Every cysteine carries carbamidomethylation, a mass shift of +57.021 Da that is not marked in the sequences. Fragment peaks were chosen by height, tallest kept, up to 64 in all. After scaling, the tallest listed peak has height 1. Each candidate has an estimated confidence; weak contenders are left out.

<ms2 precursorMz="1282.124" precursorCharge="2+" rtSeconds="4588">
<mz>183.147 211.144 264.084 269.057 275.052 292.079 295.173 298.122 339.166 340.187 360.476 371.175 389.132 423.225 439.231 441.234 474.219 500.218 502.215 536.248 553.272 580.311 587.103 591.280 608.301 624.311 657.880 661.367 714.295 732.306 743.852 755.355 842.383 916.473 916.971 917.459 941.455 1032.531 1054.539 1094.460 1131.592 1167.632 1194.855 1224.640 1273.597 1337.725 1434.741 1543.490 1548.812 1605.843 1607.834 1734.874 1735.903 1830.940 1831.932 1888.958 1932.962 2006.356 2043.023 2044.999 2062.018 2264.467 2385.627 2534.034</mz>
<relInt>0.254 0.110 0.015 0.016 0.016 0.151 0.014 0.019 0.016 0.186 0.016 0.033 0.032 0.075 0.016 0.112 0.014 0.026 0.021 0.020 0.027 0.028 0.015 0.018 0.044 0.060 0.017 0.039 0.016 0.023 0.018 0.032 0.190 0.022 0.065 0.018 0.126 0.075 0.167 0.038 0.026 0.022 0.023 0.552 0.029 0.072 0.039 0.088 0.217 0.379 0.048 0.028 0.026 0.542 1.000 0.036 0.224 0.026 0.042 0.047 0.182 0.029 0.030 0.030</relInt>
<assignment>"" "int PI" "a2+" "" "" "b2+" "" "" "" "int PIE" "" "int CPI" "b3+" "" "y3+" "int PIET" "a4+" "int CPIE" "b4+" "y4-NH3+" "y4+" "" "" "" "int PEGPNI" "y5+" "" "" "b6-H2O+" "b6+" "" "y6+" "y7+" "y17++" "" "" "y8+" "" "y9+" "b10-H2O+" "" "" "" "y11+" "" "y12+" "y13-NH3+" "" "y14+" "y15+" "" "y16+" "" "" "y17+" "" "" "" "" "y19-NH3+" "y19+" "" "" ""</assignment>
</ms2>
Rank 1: MCPIETPEGPNIGLIVSMANYTR
Estimated confidence: very strong, 99%
Modifications: only the fixed ones
Explained intensity: 67%
Cleavages seen: 16 of 22
Source protein: DNA-directed RNA polymerase subunit beta (rpoB, A0A0B7GX19)
Location: 525-547
Neutral mass: 2562.233 Da
Order not shown by the fragments: M1-C2, E5-T6, P10-N11, G13-L14, Y21-R23

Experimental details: The sample: organism: Treponema phagedenis; material: cell pellet. Proteolytic enzyme: trypsin. The spectra were recorded on Q Exactive.